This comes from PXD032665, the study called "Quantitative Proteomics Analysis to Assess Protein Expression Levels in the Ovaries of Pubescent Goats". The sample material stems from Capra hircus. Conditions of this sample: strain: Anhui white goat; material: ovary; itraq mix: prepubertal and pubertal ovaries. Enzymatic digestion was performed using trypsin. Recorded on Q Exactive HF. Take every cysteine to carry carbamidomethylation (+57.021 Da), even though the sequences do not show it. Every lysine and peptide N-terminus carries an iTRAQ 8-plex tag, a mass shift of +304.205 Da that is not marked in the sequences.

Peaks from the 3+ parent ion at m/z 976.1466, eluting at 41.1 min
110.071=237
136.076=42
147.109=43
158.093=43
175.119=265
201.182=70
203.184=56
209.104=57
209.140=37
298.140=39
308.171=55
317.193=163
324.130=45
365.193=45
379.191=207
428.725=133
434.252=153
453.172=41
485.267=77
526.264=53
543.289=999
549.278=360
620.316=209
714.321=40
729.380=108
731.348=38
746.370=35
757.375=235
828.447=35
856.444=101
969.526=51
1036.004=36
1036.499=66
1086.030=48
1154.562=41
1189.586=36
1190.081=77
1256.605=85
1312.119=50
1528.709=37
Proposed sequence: EDAHVLYSSEAFPTNFRDPEAAR - 90%
Modifications: only the fixed ones | Explained intensity: 89% | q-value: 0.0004 | Taxon: Capra hircus | Residues the ladder does not order: Y7-E10, A11-D18, P19-E20
Annotated peaks: 543.289 [y5+]; 549.278 [b2+]; 175.119 [y1+]; 110.071 [Imm-H]; 757.375 [b4+]; 620.316 [b3+]; 379.191 [b4++]; 317.193 [y3+]; 434.252 [b1+]; 428.725 [b5++]; 729.380 [a4+]; 856.444 [b5+]; 1256.605 [y11-NH3+]; 1190.081 [y21++ 13C]; 485.267 [b6++]; 1036.499 [y18++ 13C]; 209.104 [int. AH]; 308.171 [int. AHV]; 526.264 [y5-NH3+]; 969.526 [b6+]; 324.130 [int. DAH]; 158.093 [y1-NH3+]; 136.076 [Imm-Y]; 298.140 [int. PEA]; 731.348 [int. PTNFRD]; 1036.004 [y18++]; 1189.586 [y21++]; 828.447 [a5+]; 746.370 [y13++]